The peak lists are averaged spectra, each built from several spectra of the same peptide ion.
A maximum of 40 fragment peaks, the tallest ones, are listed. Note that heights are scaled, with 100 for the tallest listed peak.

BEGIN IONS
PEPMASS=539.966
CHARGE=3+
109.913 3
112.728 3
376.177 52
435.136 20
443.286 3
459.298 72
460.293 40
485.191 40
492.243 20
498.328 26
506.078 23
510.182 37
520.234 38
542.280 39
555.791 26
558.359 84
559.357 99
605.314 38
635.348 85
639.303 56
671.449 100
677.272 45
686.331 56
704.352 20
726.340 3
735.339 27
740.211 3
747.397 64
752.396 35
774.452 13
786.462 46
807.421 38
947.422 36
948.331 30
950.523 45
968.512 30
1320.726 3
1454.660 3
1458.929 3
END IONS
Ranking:
  LFDSGIAQDLVAGIAK (fairly high)
Modified residues: none; Molecular formula: C73H120N18O23; Monoisotopic mass: 1616.8774 Da; Backbone bonds with an ion: 7 of 15; Residues the ladder does not order: L1-D3, S4-G5, I6-A7, A12-K16
Peak assignments:
671.449	y7
558.359	y6
459.298	y5
686.331	b7-18
376.177	b3
786.462	y8
460.293	y5+i
520.234	b5
947.422	b9
968.512	y10-17
704.352	b7
492.243	a5

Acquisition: The sample material stems from Zea mays. Precursors were fragmented using CID.